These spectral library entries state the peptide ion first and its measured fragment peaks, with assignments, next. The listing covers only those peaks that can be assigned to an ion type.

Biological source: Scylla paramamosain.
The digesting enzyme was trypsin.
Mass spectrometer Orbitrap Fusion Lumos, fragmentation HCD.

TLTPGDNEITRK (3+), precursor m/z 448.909
102.055	4	imm E
127.087	6	internal PG-CO
129.102	8	y1-H2O
147.113	3	y1
155.082	7	internal PG
171.113	7	internal TP-CO
181.097	4	internal TP-H2O
187.144	100	a2
197.129	2	b2-H2O
199.108	3	internal TP
215.139	20	b2
244.093	4	internal NE
258.156	2	internal TR
270.109	12	internal PGD
286.188	4	y2-NH3
303.214	3	y2
384.152	3	internal PGDN
387.235	6	y3-NH3
404.262	15	y3
416.142	4	internal GDNE
500.283	2	internal EITR
500.319	2	y4-NH3
513.194	3	internal PGDNE
515.270	4	y9++
517.346	13	y4
628.378	3	y5-H2O
646.389	6	y5
743.405	4	y6-NH3
760.432	16	y6
858.432	2	y7-NH3
875.459	7	y7
914.471	3	y8-H2O
915.454	7	y8-NH3
932.480	29	y8
1029.533	3	y9
Match confidence: 0.99

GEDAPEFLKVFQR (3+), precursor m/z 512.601
102.055	37	imm E
120.081	55	imm F
159.077	100	a2
175.119	55	y1
187.071	51	b2
286.152	12	y2-NH3
302.099	17	b3
374.171	34	internal PEF
433.219	12	y3-NH3
450.246	34	y3
549.315	53	y4
677.410	55	y5
790.493	39	y6
937.562	42	y7
1066.604	21	y8
1067.609	23	y8 13C
Match confidence: 0.99

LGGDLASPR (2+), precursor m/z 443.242
112.087	12	imm R-NH3
143.118	17	a2
157.108	6	y1-H2O
158.092	17	y1-NH3
171.113	23	b2
175.119	57	y1
200.139	10	a3
207.113	5	y4-NH3++
228.134	8	b3
230.077	11	internal GGD
255.145	51	y2-NH3
272.171	21	y2
315.166	5	a4
342.176	16	y3-NH3
343.160	8	b4
359.203	17	y3
412.229	7	y4-H2O
430.240	42	y4
543.324	64	y5
658.350	8	y6
715.373	28	y7
754.385	7	y8-H2O
772.393	100	y8
Match confidence: 0.99

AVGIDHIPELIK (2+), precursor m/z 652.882
102.055	15	imm E
110.071	96	imm H
129.102	69	y1-H2O
130.086	48	y1-NH3
143.118	100	a2
147.113	57	y1
171.113	54	b2
228.134	26	b3
260.197	13	y2
340.187	67	internal IPE
366.178	30	internal IDH
373.281	10	y3
423.199	29	internal GIDH
453.271	11	internal IPEL
565.309	23	a6
593.304	34	b6
599.376	31	y5
678.393	14	a7
706.388	24	b7
Match confidence: 0.99

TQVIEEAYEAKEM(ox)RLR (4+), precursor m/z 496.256
102.055	21	imm E
136.076	100	imm Y
175.119	44	y1
212.103	11	b2-H2O
213.087	9	b2-NH3
230.114	65	b2
288.203	8	y2
312.119	9	internal EEA-H2O
329.182	16	b3
330.130	11	internal EEA
364.150	10	internal EAY
428.262	45	y7-CH4SO++
460.262	11	y7++
492.783	33	y8-CH4SO++
524.782	10	y8++
527.342	10	y4-CH4SO
574.315	31	y4-NH3
606.313	7	y9++
738.876	45	y12-CH4SO++
770.877	9	y12++
Match confidence: 0.99